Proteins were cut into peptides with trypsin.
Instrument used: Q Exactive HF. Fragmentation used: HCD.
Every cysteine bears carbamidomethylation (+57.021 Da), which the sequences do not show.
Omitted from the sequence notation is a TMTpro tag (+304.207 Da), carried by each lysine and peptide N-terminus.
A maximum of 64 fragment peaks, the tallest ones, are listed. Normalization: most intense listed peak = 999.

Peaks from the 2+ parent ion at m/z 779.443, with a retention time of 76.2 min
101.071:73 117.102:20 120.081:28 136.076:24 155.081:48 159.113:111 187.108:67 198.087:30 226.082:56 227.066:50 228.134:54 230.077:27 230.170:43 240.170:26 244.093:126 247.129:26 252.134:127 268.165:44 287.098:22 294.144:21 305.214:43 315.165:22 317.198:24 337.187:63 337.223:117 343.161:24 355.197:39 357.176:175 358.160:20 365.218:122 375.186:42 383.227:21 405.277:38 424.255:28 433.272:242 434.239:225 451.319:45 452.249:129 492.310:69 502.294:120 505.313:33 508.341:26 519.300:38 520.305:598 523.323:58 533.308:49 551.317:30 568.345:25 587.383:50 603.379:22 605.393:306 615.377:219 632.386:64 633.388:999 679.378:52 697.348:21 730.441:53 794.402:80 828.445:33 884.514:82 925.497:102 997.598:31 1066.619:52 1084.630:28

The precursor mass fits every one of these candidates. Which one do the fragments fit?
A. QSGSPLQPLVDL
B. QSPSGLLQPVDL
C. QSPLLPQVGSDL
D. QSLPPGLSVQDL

D, sequence QSLPPGLSVQDL. Totals of matched b and y ions: 3 for A, 3 for B, 5 for C and 11 for D.

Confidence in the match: very high, 99%
Annotation: {"101.07": "imm Q", "155.08": "int PG", "159.11": "int SV-CO", "187.11": "int SV", "228.13": "int VQ", "244.09": "int QD", "247.13": "y2", "252.13": "int PPG", "268.17": "int PGL", "305.21": "whole tag", "315.17": "int SVQ", "343.16": "int VQD", "355.20": "int PGLS", "357.18": "y3-H2O", "358.16": "y3-NH3", "365.22": "int LPPG", "375.19": "y3", "405.28": "a1", "433.27": "b1", "452.25": "int PPGLS", "492.31": "a2", "502.29": "b2-H2O", "520.31": "b2", "551.32": "int PPGLSV", "605.39": "a3", "615.38": "b3-H2O", "633.39": "b3", "730.44": "b4", "828.45": "y8", "884.51": "b6", "925.50": "y9", "997.60": "b7", "1066.62": "b8-H2O", "1084.63": "b8"}